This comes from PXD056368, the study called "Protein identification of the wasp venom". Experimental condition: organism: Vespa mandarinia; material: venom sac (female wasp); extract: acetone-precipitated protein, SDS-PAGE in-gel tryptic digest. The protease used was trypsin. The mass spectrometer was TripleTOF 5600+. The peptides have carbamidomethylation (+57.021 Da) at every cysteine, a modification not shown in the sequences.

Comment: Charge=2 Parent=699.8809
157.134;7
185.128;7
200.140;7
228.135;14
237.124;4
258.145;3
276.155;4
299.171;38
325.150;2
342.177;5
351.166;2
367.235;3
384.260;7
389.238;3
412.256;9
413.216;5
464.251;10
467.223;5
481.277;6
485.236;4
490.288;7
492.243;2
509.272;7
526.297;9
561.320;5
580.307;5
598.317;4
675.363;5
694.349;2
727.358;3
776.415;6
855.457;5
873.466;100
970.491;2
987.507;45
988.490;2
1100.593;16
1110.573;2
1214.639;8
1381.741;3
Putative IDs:
  ALNLNPTNATIEK (0.99)
Molecular formula: C60H103N17O21
Precursor mass error: -3.0 ppm
Share of listed intensity explained: 85%
Cleavages seen: 10 of 12
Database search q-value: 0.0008
Matched peaks:
mz,ion
157.134,a2
185.128,b2
200.140,LN-28 internal
228.135,LN internal
258.145,y2-18
276.155,y2
299.171,b3
342.177,NLN internal
384.260,a4
389.238,y3
412.256,b4
485.236,PTNAT internal
490.288,y4
509.272,b5-17
526.297,b5
561.320,y5
598.317,PTNATI internal
675.363,y6
776.415,y7
855.457,y8-18
873.466,y8
970.491,y9-17
987.507,y9
1100.593,y10
1214.639,y11